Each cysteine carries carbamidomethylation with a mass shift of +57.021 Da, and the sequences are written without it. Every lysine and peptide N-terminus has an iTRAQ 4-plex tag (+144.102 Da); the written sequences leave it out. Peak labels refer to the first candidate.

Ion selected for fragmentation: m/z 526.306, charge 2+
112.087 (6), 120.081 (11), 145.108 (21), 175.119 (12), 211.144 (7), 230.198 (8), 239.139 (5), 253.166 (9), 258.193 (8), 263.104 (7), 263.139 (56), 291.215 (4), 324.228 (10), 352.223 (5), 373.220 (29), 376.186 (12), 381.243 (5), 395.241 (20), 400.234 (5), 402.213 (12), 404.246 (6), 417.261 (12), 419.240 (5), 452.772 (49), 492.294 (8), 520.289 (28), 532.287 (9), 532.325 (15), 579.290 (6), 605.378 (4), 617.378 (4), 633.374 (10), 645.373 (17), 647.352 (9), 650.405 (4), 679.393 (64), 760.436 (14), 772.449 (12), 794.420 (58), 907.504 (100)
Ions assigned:
ion	m/z
Imm-R-NH3	112.09
Imm-F	120.08
tag ion	145.11
a1	230.20
b1	258.19
int DF	263.10
y2	263.14
b2	373.22
int DFL	376.19
b5++	395.24
y3-NH3	402.21
int FLR	417.26
y3	419.24
a3	492.29
b3	520.29
int DFLR	532.29
y4	532.33
a4	605.38
b4	633.37
y5	679.39
b5-NH3	772.45
y6	794.42
Potential peptides:
- LDFLRPF 98%
Modifications: only the fixed ones
Monoisotopic mass: 1050.5984 Da
Cleavages seen: 5 of 6
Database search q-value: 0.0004
Species: Mus musculus

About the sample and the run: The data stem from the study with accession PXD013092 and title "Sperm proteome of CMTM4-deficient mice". Sample from Mus musculus. Recorded for this sample: material: sperm; itraq mix: Cmtm4 knockout and wild type. Proteins were digested with trypsin. Tandem mass spectra were obtained on Q Exactive.